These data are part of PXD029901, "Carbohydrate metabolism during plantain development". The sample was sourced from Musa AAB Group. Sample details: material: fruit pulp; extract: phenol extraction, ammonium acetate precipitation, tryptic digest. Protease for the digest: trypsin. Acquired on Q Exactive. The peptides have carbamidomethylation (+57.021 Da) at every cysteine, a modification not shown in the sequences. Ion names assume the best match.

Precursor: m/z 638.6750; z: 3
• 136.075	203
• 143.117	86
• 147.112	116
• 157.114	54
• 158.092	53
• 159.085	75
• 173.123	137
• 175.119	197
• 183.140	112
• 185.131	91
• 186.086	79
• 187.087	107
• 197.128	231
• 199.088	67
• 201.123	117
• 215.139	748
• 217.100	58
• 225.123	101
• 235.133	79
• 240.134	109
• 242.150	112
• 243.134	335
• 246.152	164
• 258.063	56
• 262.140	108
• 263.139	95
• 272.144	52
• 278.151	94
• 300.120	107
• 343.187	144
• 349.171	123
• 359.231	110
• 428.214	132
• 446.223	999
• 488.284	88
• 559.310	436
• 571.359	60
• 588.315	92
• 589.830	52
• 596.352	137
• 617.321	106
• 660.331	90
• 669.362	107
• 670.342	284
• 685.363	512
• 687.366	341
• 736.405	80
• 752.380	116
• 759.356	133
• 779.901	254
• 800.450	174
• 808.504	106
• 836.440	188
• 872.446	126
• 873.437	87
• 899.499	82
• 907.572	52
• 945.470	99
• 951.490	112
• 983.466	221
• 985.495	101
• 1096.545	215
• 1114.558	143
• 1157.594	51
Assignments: y1 +K at 147.112 | y2 +D at 262.140 | y3 +S at 349.171 | y4 +P at 446.223 | y5 +L at 559.310 | y6 +Q at 687.366 | y7 +I at 800.450 | y10 +EDL at 1157.594 | y14++ at 779.901 | y15++ +L at 836.440 | b2 +EL at 243.134 | b10 at 1114.558 | y4-H2O at 428.214 | y6-H2O at 669.362 | y6-NH3 at 670.342 | b2-H2O at 225.123 | b9-H2O at 983.466 | b10-H2O at 1096.545 | a2 at 215.139 | internal LS at 201.123 | internal IQ at 242.150 | internal PSD at 300.120
Suggested sequence: ELLSGEKEDLIQLPSDK
Probability: 70%
Not ruled out: ELLSGEKEDLLQLPSDK [30%]